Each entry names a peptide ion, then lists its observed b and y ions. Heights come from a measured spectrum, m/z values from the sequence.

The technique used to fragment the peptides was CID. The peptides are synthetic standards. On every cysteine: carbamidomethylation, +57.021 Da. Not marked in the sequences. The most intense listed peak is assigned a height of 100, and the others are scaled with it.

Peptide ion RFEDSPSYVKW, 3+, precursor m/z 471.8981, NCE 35
205.097 Th / 23 = y1, 298.166 Th / 9 = y4++, 304.177 Th / 9 = b2,
318.143 Th / 18 = b5++, 333.192 Th / 14 = y2, 366.669 Th / 14 = b6++,
390.208 Th / 77 = y6++, 410.185 Th / 23 = b7++, 432.261 Th / 18 = y3,
433.219 Th / 18 = b3, 491.717 Th / 9 = b8++, 541.251 Th / 18 = b9++,
548.246 Th / 45 = b4, 595.324 Th / 23 = y4, 605.299 Th / 50 = b10++,
635.278 Th / 100 = b5, 682.356 Th / 18 = y5, 779.409 Th / 9 = y6,
819.363 Th / 5 = b7

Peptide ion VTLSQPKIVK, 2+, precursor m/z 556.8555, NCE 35
201.123 Th / 9 = b2, 246.181 Th / 7 = y2, 314.207 Th / 1 = b3,
356.739 Th / 2 = y6++, 359.265 Th / 6 = y3, 400.255 Th / 12 = y7++,
401.239 Th / 6 = b4, 434.269 Th / 1 = b8++, 456.797 Th / 100 = y8++,
483.803 Th / 3 = b9++, 487.360 Th / 5 = y4, 507.321 Th / 55 = y9++,
529.298 Th / 19 = b5, 584.413 Th / 68 = y5, 626.351 Th / 3 = b6,
712.472 Th / 15 = y6, 754.446 Th / 4 = b7, 799.504 Th / 68 = y7,
867.530 Th / 22 = b8, 912.588 Th / 45 = y8, 966.598 Th / 33 = b9,
1013.635 Th / 5 = y9

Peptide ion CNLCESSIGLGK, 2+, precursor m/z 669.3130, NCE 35
204.134 Th / 9 = y2, 275.081 Th / 17 = b2, 317.218 Th / 5 = y3,
374.240 Th / 28 = y4, 388.165 Th / 25 = b3, 475.734 Th / 2 = y9++,
487.324 Th / 13 = y5, 532.276 Th / 6 = y10++, 548.196 Th / 9 = b4,
574.356 Th / 12 = y6, 589.298 Th / 5 = y11++, 661.388 Th / 100 = y7,
677.238 Th / 2 = b5, 764.270 Th / 4 = b6, 790.430 Th / 30 = y8,
851.302 Th / 24 = b7, 950.461 Th / 69 = y9, 964.386 Th / 6 = b8,
1021.408 Th / 3 = b9, 1063.545 Th / 34 = y10, 1134.492 Th / 14 = b10,
1177.588 Th / 1 = y11, 1191.513 Th / 3 = b11

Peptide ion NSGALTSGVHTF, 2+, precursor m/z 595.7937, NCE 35
202.082 Th / 13 = b2, 259.104 Th / 16 = b3, 267.134 Th / 13 = y2,
330.141 Th / 26 = b4, 404.193 Th / 39 = y3, 431.227 Th / 26 = y8++,
443.225 Th / 35 = b5, 462.730 Th / 13 = b10++, 466.745 Th / 10 = y9++,
495.256 Th / 19 = y10++, 503.261 Th / 32 = y4, 513.254 Th / 100 = b11++,
538.772 Th / 71 = y11++, 544.273 Th / 26 = b6, 560.283 Th / 65 = y5,
631.305 Th / 13 = b7, 647.315 Th / 48 = y6, 688.326 Th / 19 = b8,
748.362 Th / 84 = y7, 787.394 Th / 52 = b9, 861.446 Th / 74 = y8,
924.453 Th / 13 = b10, 932.484 Th / 10 = y9, 989.505 Th / 26 = y10,
1025.501 Th / 3 = b11

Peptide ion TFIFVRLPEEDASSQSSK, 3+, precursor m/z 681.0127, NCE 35
249.123 Th / 12 = b2, 362.207 Th / 6 = b3, 509.276 Th / 2 = b4,
536.267 Th / 2 = y5, 582.754 Th / 6 = y11++, 608.344 Th / 2 = b5,
616.837 Th / 1 = b10++, 623.299 Th / 5 = y6, 639.296 Th / 3 = y12++,
694.337 Th / 2 = y7, 709.869 Th / 4 = b12++, 717.347 Th / 10 = y13++,
753.385 Th / 2 = b13++, 764.445 Th / 2 = b6, 766.881 Th / 17 = y14++,
809.364 Th / 2 = y8, 840.415 Th / 61 = y15++, 877.529 Th / 5 = b7,
896.957 Th / 100 = y16++, 938.406 Th / 1 = y9

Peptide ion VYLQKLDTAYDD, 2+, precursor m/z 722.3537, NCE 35
249.072 Th / 15 = y2, 263.139 Th / 17 = b2, 373.234 Th / 1 = b6++,
376.223 Th / 10 = b3, 412.135 Th / 26 = y3, 470.717 Th / 1 = y8++,
481.271 Th / 2 = b8++, 483.172 Th / 12 = y4, 504.282 Th / 13 = b4,
516.790 Th / 5 = b9++, 534.746 Th / 5 = y9++, 584.220 Th / 30 = y5,
591.288 Th / 43 = y10++, 598.322 Th / 26 = b10++, 632.377 Th / 15 = b5,
655.835 Th / 100 = b11++, 672.820 Th / 26 = y11++, 699.247 Th / 64 = y6,
745.461 Th / 23 = b6, 812.331 Th / 19 = y7, 860.488 Th / 34 = b7,
940.426 Th / 29 = y8, 961.535 Th / 28 = b8, 1032.572 Th / 64 = b9,
1068.484 Th / 24 = y9, 1181.568 Th / 41 = y10, 1195.636 Th / 46 = b10,
1344.632 Th / 1 = y11

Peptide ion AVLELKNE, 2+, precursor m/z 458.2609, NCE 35
148.060 Th / 4 = y1, 171.113 Th / 33 = b2, 262.103 Th / 11 = y2,
284.197 Th / 19 = b3, 327.713 Th / 1 = b6++, 373.208 Th / 81 = y6++,
390.198 Th / 22 = y3, 413.239 Th / 23 = b4, 422.742 Th / 4 = y7++,
503.282 Th / 38 = y4, 526.324 Th / 21 = b5, 632.325 Th / 44 = y5,
654.419 Th / 11 = b6, 745.409 Th / 100 = y6, 768.461 Th / 11 = b7

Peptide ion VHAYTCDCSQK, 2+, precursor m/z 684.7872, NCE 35
237.135 Th / 32 = b2, 308.172 Th / 29 = b3, 362.203 Th / 4 = y3,
399.149 Th / 2 = y6++, 471.235 Th / 9 = b4, 504.189 Th / 5 = b8++,
522.234 Th / 33 = y4, 547.705 Th / 1 = b9++, 566.724 Th / 3 = y9++,
572.283 Th / 11 = b5, 611.734 Th / 2 = b10++, 635.253 Th / 80 = y10++,
637.261 Th / 26 = y5, 732.313 Th / 1 = b6, 797.292 Th / 23 = y6,
847.340 Th / 27 = b7, 898.339 Th / 24 = y7, 1007.371 Th / 12 = b8,
1061.403 Th / 70 = y8, 1132.440 Th / 100 = y9, 1222.462 Th / 10 = b10,
1269.499 Th / 2 = y10

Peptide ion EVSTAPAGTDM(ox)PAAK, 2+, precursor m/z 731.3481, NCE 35
386.240 Th / 4 = y4, 488.235 Th / 24 = b5, 523.253 Th / 3 = y11++,
533.275 Th / 2 = y5, 585.288 Th / 1 = b6, 617.293 Th / 10 = y13++,
648.302 Th / 2 = y6, 656.325 Th / 2 = b7, 713.346 Th / 14 = b8,
749.350 Th / 2 = y7, 806.371 Th / 7 = y8, 877.408 Th / 1 = y9,
974.461 Th / 100 = y10, 1045.498 Th / 7 = y11, 1076.456 Th / 3 = b11,
1146.546 Th / 2 = y12, 1233.578 Th / 2 = y13, 1244.546 Th / 1 = b13,
1315.583 Th / 2 = b14

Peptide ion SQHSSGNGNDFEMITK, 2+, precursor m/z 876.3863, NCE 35
248.160 Th / 2 = y2, 353.157 Th / 7 = b3, 361.245 Th / 5 = y3,
440.189 Th / 6 = b4, 492.285 Th / 12 = y4, 527.221 Th / 3 = b5,
566.226 Th / 2 = b11++, 584.242 Th / 3 = b6, 621.328 Th / 6 = y5,
630.747 Th / 2 = b12++, 696.268 Th / 4 = b13++, 698.285 Th / 8 = b7,
700.312 Th / 2 = y13++, 755.307 Th / 2 = b8, 768.396 Th / 100 = y6,
803.334 Th / 3 = b15++, 832.870 Th / 3 = y15++, 869.350 Th / 2 = b9,
883.423 Th / 3 = y7, 984.377 Th / 12 = b10, 997.466 Th / 3 = y8,
1054.487 Th / 15 = y9, 1131.445 Th / 4 = b11, 1168.530 Th / 7 = y10,
1225.552 Th / 20 = y11, 1260.488 Th / 12 = b12, 1312.584 Th / 29 = y12,
1391.528 Th / 8 = b13, 1399.616 Th / 35 = y13, 1504.612 Th / 16 = b14,
1536.675 Th / 5 = y14, 1605.660 Th / 2 = b15

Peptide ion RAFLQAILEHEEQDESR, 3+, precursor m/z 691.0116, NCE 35
228.146 Th / 1 = b2, 244.653 Th / 4 = b4++, 262.151 Th / 50 = y2,
308.682 Th / 6 = b5++, 317.643 Th / 1 = y5++, 344.200 Th / 7 = b6++,
375.214 Th / 8 = b3, 382.164 Th / 1 = y6++, 391.194 Th / 40 = y3,
400.742 Th / 9 = b7++, 457.285 Th / 7 = b8++, 488.298 Th / 12 = b4,
506.221 Th / 17 = y4, 515.215 Th / 59 = y8++, 521.806 Th / 4 = b9++,
579.737 Th / 11 = y9++, 590.335 Th / 64 = b10++, 616.357 Th / 25 = b5,
634.279 Th / 27 = y5, 636.279 Th / 21 = y10++, 654.857 Th / 86 = b11++,
687.394 Th / 6 = b6, 719.378 Th / 34 = b12++, 728.339 Th / 8 = y12++,
763.322 Th / 63 = y6, 783.407 Th / 11 = b13++, 792.368 Th / 3 = y13++,
800.478 Th / 70 = b7, 840.921 Th / 84 = b14++, 848.910 Th / 4 = y14++,
892.364 Th / 82 = y7, 905.442 Th / 100 = b15++, 913.562 Th / 41 = b8,
922.445 Th / 2 = y15++, 948.958 Th / 9 = b16++, 957.963 Th / 15 = y16++,
1029.423 Th / 52 = y8, 1042.604 Th / 84 = b9, 1158.466 Th / 29 = y9,
1179.663 Th / 2 = b10, 1271.550 Th / 14 = y10, 1308.706 Th / 2 = b11,
1384.634 Th / 1 = y11

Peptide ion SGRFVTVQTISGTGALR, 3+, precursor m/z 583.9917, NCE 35
175.119 Th / 2 = y1, 288.203 Th / 3 = y2, 359.240 Th / 6 = y3,
374.211 Th / 5 = b7++, 387.727 Th / 6 = y8++, 416.262 Th / 23 = y4,
438.240 Th / 18 = b8++, 448.230 Th / 1 = b4, 488.764 Th / 22 = b9++,
502.280 Th / 7 = y10++, 517.309 Th / 13 = y5, 545.306 Th / 79 = b10++,
547.299 Th / 6 = b5, 551.814 Th / 5 = y11++, 574.331 Th / 64 = y6,
588.822 Th / 3 = b11++, 602.338 Th / 3 = y12++, 617.333 Th / 4 = b12++,
648.346 Th / 5 = b6, 661.363 Th / 100 = y7, 667.857 Th / 22 = b13++,
696.367 Th / 7 = b14++, 725.407 Th / 1 = y14++, 731.886 Th / 6 = b15++,
747.415 Th / 14 = b7, 774.447 Th / 13 = y8, 788.428 Th / 5 = b16++,
803.457 Th / 2 = y15++, 831.968 Th / 1 = y16++, 875.495 Th / 16 = y9,
976.521 Th / 5 = b9, 1003.553 Th / 2 = y10, 1089.605 Th / 1 = b10

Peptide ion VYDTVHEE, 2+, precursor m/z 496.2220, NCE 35
263.139 Th / 26 = b2, 378.166 Th / 9 = b3, 414.162 Th / 7 = y3,
446.688 Th / 2 = y7++, 479.214 Th / 4 = b4, 513.230 Th / 6 = y4,
578.282 Th / 2 = b5, 614.278 Th / 14 = y5, 715.341 Th / 2 = b6,
729.305 Th / 100 = y6, 844.384 Th / 1 = b7, 892.368 Th / 10 = y7